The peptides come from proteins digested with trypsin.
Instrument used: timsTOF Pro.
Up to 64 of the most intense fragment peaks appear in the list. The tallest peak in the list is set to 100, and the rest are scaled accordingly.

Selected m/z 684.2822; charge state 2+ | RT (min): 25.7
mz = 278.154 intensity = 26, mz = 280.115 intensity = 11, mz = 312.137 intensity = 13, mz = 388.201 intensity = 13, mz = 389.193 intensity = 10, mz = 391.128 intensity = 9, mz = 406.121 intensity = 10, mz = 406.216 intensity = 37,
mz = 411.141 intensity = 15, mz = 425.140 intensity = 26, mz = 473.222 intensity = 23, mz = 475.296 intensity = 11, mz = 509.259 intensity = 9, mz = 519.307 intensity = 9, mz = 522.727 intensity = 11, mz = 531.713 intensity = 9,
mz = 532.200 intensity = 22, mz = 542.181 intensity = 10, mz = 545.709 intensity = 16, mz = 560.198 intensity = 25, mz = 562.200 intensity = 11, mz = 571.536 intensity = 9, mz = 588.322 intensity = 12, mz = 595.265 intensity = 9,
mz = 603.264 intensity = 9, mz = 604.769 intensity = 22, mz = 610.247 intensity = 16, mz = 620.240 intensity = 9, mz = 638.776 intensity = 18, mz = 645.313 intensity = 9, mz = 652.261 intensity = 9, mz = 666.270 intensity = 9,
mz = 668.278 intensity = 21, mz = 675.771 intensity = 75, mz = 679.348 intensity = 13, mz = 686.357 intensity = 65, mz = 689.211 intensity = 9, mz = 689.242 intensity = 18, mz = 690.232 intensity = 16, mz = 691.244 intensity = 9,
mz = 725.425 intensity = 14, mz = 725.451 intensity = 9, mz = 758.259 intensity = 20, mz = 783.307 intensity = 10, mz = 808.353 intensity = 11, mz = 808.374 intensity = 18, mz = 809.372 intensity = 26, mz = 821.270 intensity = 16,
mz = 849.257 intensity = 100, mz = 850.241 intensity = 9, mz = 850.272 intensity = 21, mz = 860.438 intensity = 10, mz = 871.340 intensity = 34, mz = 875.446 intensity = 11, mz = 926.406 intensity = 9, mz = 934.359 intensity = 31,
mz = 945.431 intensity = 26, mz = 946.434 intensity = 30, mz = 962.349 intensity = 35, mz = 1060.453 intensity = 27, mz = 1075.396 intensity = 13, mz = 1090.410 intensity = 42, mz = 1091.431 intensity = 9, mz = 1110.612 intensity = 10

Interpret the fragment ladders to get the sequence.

A precursor at m/z 684.2822 with charge 2+ means a neutral mass of 1366.550 Da.

From a start of water plus a proton (19.018), the y ions read from the C-terminal end:
y2 278.154: +259.136 = a gap (could be K + M, in either order)
y3 406.216: +128.062 = Q
y? 808.374: +402.158 = a gap (residues unknown)
y? 945.431: +137.057 = H
y? 1060.453: +115.022 = D
Intact peptide (MH+) less the final y ion: 307.10 = a gap (could be C(+57.02) + F, in either order)

b-ion series, N-terminus onward, starting at 1.007 (a proton):
b? 560.198: +559.191 = a gap (residues unknown)
b? 689.242: +129.044 = E
b? 849.257: +160.015 = C(+57.02)
b? 962.349: +113.092 = L/I
b? 1090.410: +128.061 = Q
End of the b ladder to MH+ - H2O: 259.14 = a gap (could be K + M, in either order)

Partial sequence: <307.10>DHEC(+57.02)LQ<259.136>. Any L could be I.

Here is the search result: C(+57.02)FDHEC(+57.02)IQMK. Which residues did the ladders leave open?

The gap of 307.10 is C(+57.02)F, calculated 307.099.
The gap of 259.136 is MK, calculated 259.135.
Calculated mass 1366.547 Da; observed 1366.550 Da.

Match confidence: secure
Fragment assignments: 278.154 y2, 406.216 y3, 808.374 y6, 945.431 y7, 473.222 y7++, 1060.453 y8, 560.198 b4, 689.242 b5, 849.257 b6, 425.140 b6++, 962.349 b7, 1090.410 b8, 545.709 b8++, 388.201 y3-H2O, 389.193 y3-NH3, 595.265 y9-H2O++, 542.181 b4-H2O, 280.115 a2, 532.200 a4, 821.270 a6, 934.359 a7, 675.771 precursor-NH3++, 946.434 y7 13C